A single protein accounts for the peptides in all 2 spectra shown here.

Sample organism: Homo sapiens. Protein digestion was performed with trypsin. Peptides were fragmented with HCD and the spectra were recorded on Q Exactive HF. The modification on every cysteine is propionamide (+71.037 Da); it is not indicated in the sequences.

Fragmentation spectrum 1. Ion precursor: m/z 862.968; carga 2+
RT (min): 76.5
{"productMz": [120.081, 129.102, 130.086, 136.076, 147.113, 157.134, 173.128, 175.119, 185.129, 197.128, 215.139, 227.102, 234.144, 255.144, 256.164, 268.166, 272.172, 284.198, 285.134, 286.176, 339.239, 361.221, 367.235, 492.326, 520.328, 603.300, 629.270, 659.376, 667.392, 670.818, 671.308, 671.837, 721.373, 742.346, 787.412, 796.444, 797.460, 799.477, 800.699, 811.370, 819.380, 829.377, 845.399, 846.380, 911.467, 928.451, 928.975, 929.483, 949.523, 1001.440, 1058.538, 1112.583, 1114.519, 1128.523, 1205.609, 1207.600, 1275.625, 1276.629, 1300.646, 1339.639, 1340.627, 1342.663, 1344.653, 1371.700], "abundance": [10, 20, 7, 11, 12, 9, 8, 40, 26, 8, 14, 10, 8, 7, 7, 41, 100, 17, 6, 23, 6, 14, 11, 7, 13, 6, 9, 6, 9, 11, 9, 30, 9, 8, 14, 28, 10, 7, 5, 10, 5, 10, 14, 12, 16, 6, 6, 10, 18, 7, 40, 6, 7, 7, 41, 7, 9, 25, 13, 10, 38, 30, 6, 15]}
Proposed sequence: LAVVHFFDHASAALAR
Estimated confidence: very strong, 99%
Peak annotations: 120.081 -> immonium F, 157.134 -> a2, 175.119 -> y1, 185.129 -> b2, 256.164 -> internal AAL, 284.198 -> b3, 492.326 -> a5, 520.328 -> b5, 603.300 -> y11²⁺, 659.376 -> y7, 667.392 -> b6, 671.837 -> y12²⁺, 721.373 -> y13²⁺, 796.444 -> y8, 911.467 -> y9, 929.483 -> b8, 1058.538 -> y10, 1205.609 -> y11, 1342.663 -> y12

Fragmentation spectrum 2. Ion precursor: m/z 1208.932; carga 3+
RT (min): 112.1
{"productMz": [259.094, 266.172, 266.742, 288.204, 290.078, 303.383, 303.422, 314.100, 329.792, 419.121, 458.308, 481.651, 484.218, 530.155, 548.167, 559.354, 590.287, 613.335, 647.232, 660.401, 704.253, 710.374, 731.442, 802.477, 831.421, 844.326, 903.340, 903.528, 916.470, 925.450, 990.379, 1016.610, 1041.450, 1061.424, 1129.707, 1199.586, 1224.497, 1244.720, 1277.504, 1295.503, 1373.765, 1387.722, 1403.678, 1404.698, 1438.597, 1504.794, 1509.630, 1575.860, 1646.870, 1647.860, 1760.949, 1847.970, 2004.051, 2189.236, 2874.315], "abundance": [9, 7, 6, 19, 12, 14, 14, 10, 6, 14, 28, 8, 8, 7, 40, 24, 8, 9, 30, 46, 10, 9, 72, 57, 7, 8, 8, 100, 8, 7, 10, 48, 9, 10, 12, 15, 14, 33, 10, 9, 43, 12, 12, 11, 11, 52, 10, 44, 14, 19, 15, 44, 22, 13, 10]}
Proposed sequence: DCEEVGSAGAAYAAAALGVSNAAMEDLLTAATTGILR
Estimated confidence: very strong, 99%
Peak annotations: 259.094 -> internal EE, 288.204 -> y2, 290.078 -> b2, 419.121 -> b3, 458.308 -> y4, 530.155 -> b4-H2O, 548.167 -> b4, 559.354 -> y5, 647.232 -> b5, 660.401 -> y6, 704.253 -> b6, 731.442 -> y7, 802.477 -> y8, 844.326 -> b8-H2O, 903.528 -> y9, 990.379 -> b10, 1016.610 -> y10, 1061.424 -> b11, 1129.707 -> y11, 1224.497 -> b12, 1244.720 -> y12, 1277.504 -> b13-H2O, 1295.503 -> b13, 1373.765 -> y13, 1504.794 -> y14, 1575.860 -> y15, 1646.870 -> y16, 1647.860 -> y16 M+1, 1760.949 -> y17, 1847.970 -> y18, 2004.051 -> y20

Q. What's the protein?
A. Germinal-center associated nuclear protein (MCM3AP, O60318).